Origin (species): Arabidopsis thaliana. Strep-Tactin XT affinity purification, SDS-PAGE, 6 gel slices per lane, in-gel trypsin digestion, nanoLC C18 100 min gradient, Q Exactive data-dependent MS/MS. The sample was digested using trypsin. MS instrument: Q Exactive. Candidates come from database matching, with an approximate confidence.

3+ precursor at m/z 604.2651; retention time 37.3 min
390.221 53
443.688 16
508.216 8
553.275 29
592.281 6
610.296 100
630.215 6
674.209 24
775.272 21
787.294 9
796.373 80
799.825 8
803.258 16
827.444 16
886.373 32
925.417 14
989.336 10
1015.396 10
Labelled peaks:
553.275  y4
592.281  y5-H2O
610.296  y5
796.373  y6
799.825  y12^2+
886.373  b7
925.417  y7
1015.396  b8
Candidate sequences:
#1 VIAWYDNEWGYSQR + an aluminium ion in place of three protons (+23.958 Da) (site open) | about even, 40%
Measured neutral mass: 1809.773 Da